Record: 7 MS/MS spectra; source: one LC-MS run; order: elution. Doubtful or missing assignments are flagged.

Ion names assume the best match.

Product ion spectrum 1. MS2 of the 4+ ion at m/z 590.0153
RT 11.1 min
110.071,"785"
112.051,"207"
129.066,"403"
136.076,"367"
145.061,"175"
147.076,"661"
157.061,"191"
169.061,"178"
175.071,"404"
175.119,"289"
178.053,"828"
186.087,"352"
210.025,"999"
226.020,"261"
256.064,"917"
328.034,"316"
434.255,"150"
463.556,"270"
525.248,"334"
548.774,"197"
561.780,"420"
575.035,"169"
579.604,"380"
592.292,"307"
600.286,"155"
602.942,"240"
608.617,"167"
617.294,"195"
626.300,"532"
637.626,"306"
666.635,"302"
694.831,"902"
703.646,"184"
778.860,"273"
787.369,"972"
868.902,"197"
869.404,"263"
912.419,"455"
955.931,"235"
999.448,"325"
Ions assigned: y1 +R 175.119, y11²⁺ 561.780, y12²⁺ +E 626.300, y13²⁺ +H 694.831, y13³⁺ 463.556, y15²⁺ +GQ 787.369, y15³⁺ 525.248, y16²⁺ +Y 868.902, y16³⁺ 579.604, y17²⁺ +S 912.419, y17³⁺ 608.617, y18²⁺ +S 955.931, y18³⁺ 637.626, y19²⁺ +S 999.448, y19³⁺ 666.635, b2 +SS 175.071, y12-H2O²⁺ 617.294, y15-NH3²⁺ 778.860, b2-H2O 157.061, a2 147.076, int. SG 145.061, int. GQ 186.087, imm H 110.071, imm Y 136.076, y16²⁺ iso1 869.404
Candidates:
1. SSGQSSSYGQHESASHHASGRGR: 0.90
Formula: C92H141N37O37
Calculated mass: 2356.0289 Da
Species: Homo sapiens
Specificity: one end was not made by the enzyme
Residues whose order the peaks leave open: G3-Q4, G9-Q10, S13-G22

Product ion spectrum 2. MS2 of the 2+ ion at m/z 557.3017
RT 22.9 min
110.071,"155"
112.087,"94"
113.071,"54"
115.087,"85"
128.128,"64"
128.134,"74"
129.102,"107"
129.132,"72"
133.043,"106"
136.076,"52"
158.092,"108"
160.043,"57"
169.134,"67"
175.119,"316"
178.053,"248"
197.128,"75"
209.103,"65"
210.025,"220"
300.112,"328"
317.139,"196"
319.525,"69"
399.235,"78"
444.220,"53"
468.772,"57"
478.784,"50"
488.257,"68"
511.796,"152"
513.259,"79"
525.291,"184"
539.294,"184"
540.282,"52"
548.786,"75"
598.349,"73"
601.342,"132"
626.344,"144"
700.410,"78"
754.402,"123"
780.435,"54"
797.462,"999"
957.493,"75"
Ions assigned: y1 +R 175.119, y4 +QQG 488.257, y5 +L 601.342, y6 +V 700.410, y7 +P 797.462, y7²⁺ 399.235, b2 +C[+57.0215]R 317.139, b4 +PV 513.259, b5 +L 626.344, b6 +Q 754.402, y1-NH3 158.092, y7-NH3 780.435, y8-NH3²⁺ 468.772, b2-NH3 300.112, a1 133.043, a5 598.349, precursor-NH3²⁺ 548.786, int. PV-CO 169.134, int. PV 197.128, imm R-NH3 112.087
Candidates:
1. C[+57.0215]RPVLQQGR: 0.99
Formula: C45H80N18O13S
Calculated mass: 1112.5873 Da
Specificity: one end was not made by the enzyme
Residues whose order the peaks leave open: C1-R2, Q7-G8

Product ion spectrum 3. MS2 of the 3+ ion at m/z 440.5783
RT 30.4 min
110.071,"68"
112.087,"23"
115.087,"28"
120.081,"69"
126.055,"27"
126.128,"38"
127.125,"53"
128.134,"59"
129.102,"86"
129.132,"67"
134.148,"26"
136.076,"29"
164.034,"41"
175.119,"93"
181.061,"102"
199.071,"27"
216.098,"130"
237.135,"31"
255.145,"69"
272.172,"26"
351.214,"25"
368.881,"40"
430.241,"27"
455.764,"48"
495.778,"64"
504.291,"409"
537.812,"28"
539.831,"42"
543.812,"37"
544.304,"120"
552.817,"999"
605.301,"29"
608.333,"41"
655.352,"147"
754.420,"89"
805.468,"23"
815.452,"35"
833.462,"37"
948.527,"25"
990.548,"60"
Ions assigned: y1 +R 175.119, y2 +P 272.172, y4 +AS 430.241, y6 +PQ 655.352, y7 +V 754.420, y8²⁺ +R 455.764, y9²⁺ +P 504.291, y10²⁺ +P 552.817, y10³⁺ 368.881, b2 +SQ 216.098, y2-NH3 255.145, y9-NH3 990.548, y9-NH3²⁺ 495.778, y10-H2O²⁺ 543.812, y10-NH3²⁺ 544.304, y11-NH3²⁺ 608.333, b2-NH3 199.071, int. PPR 351.214, imm R-NH3 112.087
Candidates:
1. SQPPRVPQASPR: 0.99
Formula: C56H94N20O17
Calculated mass: 1318.7106 Da
Species: Mus musculus
Residues whose order the peaks leave open: S1-Q2, P7-Q8, A9-S10

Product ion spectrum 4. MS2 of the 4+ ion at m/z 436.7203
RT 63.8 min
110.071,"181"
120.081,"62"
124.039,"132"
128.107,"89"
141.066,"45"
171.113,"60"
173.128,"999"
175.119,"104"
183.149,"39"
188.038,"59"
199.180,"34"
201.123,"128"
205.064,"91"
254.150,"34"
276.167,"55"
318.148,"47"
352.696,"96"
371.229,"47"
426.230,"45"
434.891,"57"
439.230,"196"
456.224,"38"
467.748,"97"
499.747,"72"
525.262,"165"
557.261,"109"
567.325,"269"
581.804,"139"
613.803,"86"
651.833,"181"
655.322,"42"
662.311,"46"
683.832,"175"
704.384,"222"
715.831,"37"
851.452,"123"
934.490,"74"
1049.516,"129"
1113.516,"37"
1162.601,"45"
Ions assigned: -
Candidates: unassigned

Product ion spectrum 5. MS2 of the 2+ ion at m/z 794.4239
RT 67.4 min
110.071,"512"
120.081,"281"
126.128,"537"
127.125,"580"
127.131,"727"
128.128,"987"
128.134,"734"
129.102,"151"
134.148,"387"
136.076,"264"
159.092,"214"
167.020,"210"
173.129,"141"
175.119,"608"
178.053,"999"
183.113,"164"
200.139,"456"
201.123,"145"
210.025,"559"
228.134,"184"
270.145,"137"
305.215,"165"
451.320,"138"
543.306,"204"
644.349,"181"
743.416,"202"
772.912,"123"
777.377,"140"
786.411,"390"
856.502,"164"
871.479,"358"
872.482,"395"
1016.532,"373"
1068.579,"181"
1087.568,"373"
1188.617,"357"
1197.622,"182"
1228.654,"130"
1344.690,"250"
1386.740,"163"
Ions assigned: y1 +R 175.119, y7 871.479, b2 +NL 228.134, a2 200.139, imm F 120.081, imm W 159.092, y7 iso1 872.482
Candidates:
1. NLFEGRPQLTAWR: 0.70
2. something else: 0.30

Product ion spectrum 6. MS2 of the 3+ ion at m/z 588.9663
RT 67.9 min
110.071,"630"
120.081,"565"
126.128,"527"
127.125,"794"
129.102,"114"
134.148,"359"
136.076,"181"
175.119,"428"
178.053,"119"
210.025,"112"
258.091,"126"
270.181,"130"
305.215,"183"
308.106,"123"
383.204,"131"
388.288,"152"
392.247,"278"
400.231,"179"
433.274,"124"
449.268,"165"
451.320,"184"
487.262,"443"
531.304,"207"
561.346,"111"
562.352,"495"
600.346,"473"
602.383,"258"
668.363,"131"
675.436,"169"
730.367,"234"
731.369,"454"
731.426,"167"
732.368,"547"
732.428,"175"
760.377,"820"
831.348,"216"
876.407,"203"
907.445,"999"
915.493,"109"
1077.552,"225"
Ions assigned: y1 +R 175.119, y4 +AVW 531.304, y5 +H 668.363, imm H 110.071, imm F 120.081
Candidates:
1. KMKVGEC[+57.0215]FNHAVWR as its M+3 isotope: 0.60
2. something else: 0.40

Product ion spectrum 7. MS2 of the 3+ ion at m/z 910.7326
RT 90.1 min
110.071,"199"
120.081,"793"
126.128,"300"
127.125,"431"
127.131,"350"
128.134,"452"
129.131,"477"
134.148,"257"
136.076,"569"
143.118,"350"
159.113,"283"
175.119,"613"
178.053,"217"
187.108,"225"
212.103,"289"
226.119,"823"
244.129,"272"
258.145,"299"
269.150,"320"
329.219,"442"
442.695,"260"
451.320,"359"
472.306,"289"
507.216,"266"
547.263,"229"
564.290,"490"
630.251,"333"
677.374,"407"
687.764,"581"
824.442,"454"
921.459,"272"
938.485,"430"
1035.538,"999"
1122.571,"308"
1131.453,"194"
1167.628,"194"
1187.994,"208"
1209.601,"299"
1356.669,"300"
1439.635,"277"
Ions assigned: y1 +R 175.119, y4 +NQF 564.290, y5 +I 677.374, y6 +F 824.442, y7 +N 938.485, y8 +P 1035.538, y9 +S 1122.571, y10 +S 1209.601, y11 +F 1356.669, b2 +VS 187.108, b3 +G 244.129, y4-NH3 547.263, y7-NH3 921.459, b3-H2O 226.119, a2 159.113, int. PN 212.103, int. SGI 258.145, imm F 120.081
Candidates:
1. VSGILFNDEMDDFSSPNFINQFR plus a calcium ion in place of two protons (+37.947 Da), site not determined: 0.90
Species: Mus musculus

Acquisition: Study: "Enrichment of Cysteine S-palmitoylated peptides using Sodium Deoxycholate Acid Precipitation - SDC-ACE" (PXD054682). The study covers Acyrthosiphon pisum and Mus musculus. Sample conditions: material: tissue membrane protein fraction (pooled TMT mix of six tissues); tmt channels: kidney, heart, brain, liver, brown adipose tissue, white adipose tissue (2 replicates each), tissue mixture; extract: SDC-ACE enriched de-palmitoylated peptides; method: TMTpro labelling, high pH RP fractionation, Orbitrap Exploris 480, HCD; fraction: high pH fraction 03. Digest: trypsin. Frag. method: HCD.